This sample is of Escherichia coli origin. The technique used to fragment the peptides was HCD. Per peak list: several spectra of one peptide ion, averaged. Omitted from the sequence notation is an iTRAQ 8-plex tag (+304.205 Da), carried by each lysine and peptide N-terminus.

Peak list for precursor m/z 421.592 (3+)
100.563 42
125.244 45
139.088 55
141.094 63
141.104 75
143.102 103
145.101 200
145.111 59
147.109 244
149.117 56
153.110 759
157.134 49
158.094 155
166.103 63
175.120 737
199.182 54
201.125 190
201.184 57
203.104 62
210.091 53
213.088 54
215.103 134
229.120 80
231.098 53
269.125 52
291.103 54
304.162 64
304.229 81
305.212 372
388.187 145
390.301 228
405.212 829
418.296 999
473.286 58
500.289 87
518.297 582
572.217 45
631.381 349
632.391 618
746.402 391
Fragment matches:
158.09 → y1-NH3
175.12 → y1
201.13 → int DL-CO
203.10 → y3^2
213.09 → int TE-H2O
215.10 → int VD
229.12 → int DL
231.10 → int TE
304.16 → y2
305.21 → cleaved tag
388.19 → y3-NH3
390.30 → a1
405.21 → y3
418.30 → b1
500.29 → y4-H2O
518.30 → y4
631.38 → y5
632.39 → b3
746.40 → y6
Best hit: IVDLLTER
Assignment confidence: 0.99
Chemical formula: C49[13C]7H99N14[15N]O17
Calculated mass: 1261.7549 Da
Source protein: Adenylosuccinate synthetase (purA, P0A7D4)
Location: 20-27